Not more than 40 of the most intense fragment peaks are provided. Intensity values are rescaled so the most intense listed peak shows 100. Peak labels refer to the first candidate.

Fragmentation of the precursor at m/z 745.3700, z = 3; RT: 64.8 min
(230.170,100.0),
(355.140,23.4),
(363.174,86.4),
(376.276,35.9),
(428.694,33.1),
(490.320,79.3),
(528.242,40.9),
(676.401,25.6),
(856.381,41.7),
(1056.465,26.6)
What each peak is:
376.28,y1 +K(+229.16)
490.32,y2 +N
676.40,y3 +W
363.17,b4²⁺
856.38,b5 +M
428.69,b5²⁺
528.24,b7²⁺ +AQ
230.17,tag ion
Best match: (+229.16)-NHDEMAQVFEQWNK(+229.16)
Match confidence: fairly confident, 90%
Error: -4.9 ppm
Matched intensity: 90%
Bond coverage: 6 of 13
Protein: 6-phosphogluconate dehydrogenase, decarboxylating (pgd, F1Q883)
Protein positions: 240-253
Organism: Danio rerio
Observed mass: 2233.088 Da
Specificity: one end was not made by the enzyme
Residues whose order the peaks leave open: N1-E4, A6-Q7, V8-Q11

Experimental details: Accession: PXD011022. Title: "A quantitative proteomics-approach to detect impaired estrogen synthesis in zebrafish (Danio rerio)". The sample was sourced from Danio rerio. Sample details: material: liver; time: 21 days exposure. Proteins were digested with trypsin. The instrument was Q Exactive.